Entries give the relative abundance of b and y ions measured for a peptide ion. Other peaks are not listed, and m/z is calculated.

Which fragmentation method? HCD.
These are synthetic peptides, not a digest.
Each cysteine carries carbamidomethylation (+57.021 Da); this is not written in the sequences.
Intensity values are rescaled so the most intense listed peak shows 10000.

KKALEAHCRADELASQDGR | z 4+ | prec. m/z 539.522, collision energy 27
[129.10,3076] b2^2+;
[232.14,4614] y2;
[281.63,3076] y5^2+;
[317.15,1538] y6^2+;
[347.17,3076] y3;
[427.56,3076] b11^3+;
[470.57,4614] b12^3+;
[475.23,3845] y4;
[505.56,769] y13^3+;
[508.26,6924] b13^3+;
[529.24,3076] y14^3+;
[531.94,6152] b14^3+;
[560.95,1538] b15^3+;
[562.26,10000] y5;
[570.36,1538] b5;
[633.30,5386] y6;
[633.63,3076] y17^3+;
[641.98,2307] b17^3+;
[676.33,6152] y18^3+;
[689.31,1538] y12^2+;
[705.35,7690] b12^2+;
[761.89,7690] b13^2+;
[797.41,4614] b14^2+;
[840.93,769] b15^2+

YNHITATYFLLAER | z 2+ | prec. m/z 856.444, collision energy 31
[175.12,1300] y1;
[304.16,200] y2;
[375.20,700] y3;
[415.17,7900] b3;
[528.26,1700] b4;
[601.37,300] y5;
[629.30,600] b5;
[700.34,300] b6;
[717.89,2400] y12^2+;
[748.44,800] y6;
[774.91,300] y13^2+;
[911.50,1000] y7;
[1012.55,2100] y8;
[1083.58,2700] y9;
[1111.52,200] b9;
[1184.63,10000] y10;
[1297.72,3101] y11;
[1434.77,200] y12

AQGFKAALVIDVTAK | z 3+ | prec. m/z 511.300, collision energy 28
[147.11,1200] y1;
[200.10,2400] b2;
[218.15,700] y2;
[257.12,200] b3;
[319.20,1300] y3;
[323.69,1100] y6^2+;
[337.68,200] b7^2+;
[373.23,400] y7^2+;
[394.23,500] b8^2+;
[418.27,1899] y4;
[429.77,400] y8^2+;
[532.29,300] b5;
[533.29,6401] y5;
[564.85,1000] y11^2+;
[603.32,400] b6;
[638.39,400] y12^2+;
[646.38,10000] y6;
[666.90,4299] y13^2+;
[674.36,2700] b7;
[730.93,300] y14^2+;
[745.45,3899] y7;
[787.45,5200] b8;
[858.53,1200] y8;
[886.51,2100] b9;
[929.57,1100] y9;
[1000.60,1400] y10

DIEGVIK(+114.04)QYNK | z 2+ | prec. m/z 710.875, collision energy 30
[147.11,1200] y1;
[229.12,7202] b2;
[261.16,2000] y2;
[358.16,2000] b3;
[397.71,200] y5^2+;
[415.18,5601] b4;
[424.22,2300] y3;
[454.25,1300] y6^2+;
[503.79,600] y7^2+;
[514.25,3000] b5;
[532.30,700] y8^2+;
[552.28,3601] y4;
[596.82,2200] y9^2+;
[627.33,500] b6;
[653.36,300] y10^2+;
[794.42,8101] y5;
[869.47,500] b7;
[907.50,10000] y6;
[997.53,200] b8;
[1006.57,1801] y7;
[1063.59,7202] y8;
[1160.59,200] b9;
[1192.63,4399] y9

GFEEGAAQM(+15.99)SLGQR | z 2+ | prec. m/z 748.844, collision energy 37
[175.12,3999] y1;
[205.10,10000] b2;
[303.18,1000] y2;
[334.14,2000] b3;
[360.20,6699] y3;
[453.73,100] y8^2+;
[463.18,400] b4;
[473.28,2600] y4;
[520.20,100] b5;
[560.32,5498] y5;
[591.24,300] b6;
[662.28,200] b7;
[707.35,2900] y6;
[835.41,2400] y7;
[906.45,3000] y8;
[977.48,900] y9;
[1034.50,2600] y10;
[1163.55,800] y11;
[1292.59,200] y12

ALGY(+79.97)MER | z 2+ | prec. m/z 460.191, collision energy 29
[175.12,500] y1;
[185.13,1100] b2;
[242.15,100] b3;
[304.16,200] y2;
[368.13,400] y5^2+;
[424.67,1300] y6^2+;
[435.20,400] y3;
[678.23,700] y4;
[735.25,10000] y5;
[848.34,400] y6

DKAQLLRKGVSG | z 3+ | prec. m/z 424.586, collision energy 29
[163.07,2000] y2;
[244.13,500] b2;
[315.17,200] b3;
[413.25,500] b7^2+;
[415.27,400] y8^2+;
[443.22,200] b4;
[447.26,100] y5;
[477.30,300] b8^2+;
[479.30,1000] y9^2+;
[505.81,1000] b9^2+;
[514.81,10000] y10^2+;
[555.34,1100] b10^2+;
[556.31,200] b5;
[578.86,400] y11^2+;
[603.36,200] y6;
[716.44,400] y7;
[829.53,500] y8